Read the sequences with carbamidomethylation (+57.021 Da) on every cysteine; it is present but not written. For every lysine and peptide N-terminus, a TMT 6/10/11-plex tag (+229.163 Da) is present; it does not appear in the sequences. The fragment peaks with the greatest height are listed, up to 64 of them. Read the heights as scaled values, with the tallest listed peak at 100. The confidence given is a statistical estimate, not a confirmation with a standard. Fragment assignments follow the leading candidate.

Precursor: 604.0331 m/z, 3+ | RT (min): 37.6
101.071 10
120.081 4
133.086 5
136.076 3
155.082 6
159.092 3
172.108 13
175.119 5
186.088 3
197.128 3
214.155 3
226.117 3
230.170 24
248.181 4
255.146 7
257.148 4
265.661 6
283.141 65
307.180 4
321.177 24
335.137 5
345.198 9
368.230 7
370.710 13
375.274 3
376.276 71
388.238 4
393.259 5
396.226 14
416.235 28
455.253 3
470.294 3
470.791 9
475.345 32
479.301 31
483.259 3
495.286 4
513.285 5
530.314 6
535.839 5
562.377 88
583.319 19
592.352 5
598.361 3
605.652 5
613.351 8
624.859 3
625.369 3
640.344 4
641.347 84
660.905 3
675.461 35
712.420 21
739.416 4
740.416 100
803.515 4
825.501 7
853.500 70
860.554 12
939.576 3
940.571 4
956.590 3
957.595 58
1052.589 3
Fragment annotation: 376.28 y1; 475.35 y2; 562.38 y3; 675.46 y4; 803.52 y5; 957.60 y7; 479.30 y7++; 535.84 y8++; 345.20 b1; 416.24 b2; 513.29 b3; 641.35 b4; 740.42 b5; 853.50 b6; 393.26 y5-H2O++; 939.58 y7-H2O; 940.57 y7-NH3; 470.29 y7-H2O++; 470.79 y7-NH3++; 388.24 a2; 613.35 a4; 712.42 a5; 825.50 a6; 598.36 p-NH3+++; 155.08 int(PG); 186.09 int(GQ); 226.12 int(PQ); 283.14 int(PGQ); 396.23 int(APQV); 483.26 int(PGQLS); 101.07 imm. Q; 230.17 whole tag
Potential peptides:
1. DAPQVLPGQLSVK (confidence 99%)
Modified residues: only the fixed ones | Formula: C76[13C]8H142N18[15N]2O23 | Precursor error: +0.5 ppm | Intensity explained: 81% | Organism: Mus musculus | Stretches of unproven order: P7-G8

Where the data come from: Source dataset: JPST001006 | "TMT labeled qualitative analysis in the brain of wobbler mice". Biological source: Mus musculus. Experimental condition: material: brain; tmt mix: wobbler and wild type; fraction: 12. Digestion of the proteins employed trypsin. Instrument for these spectra: Q Exactive.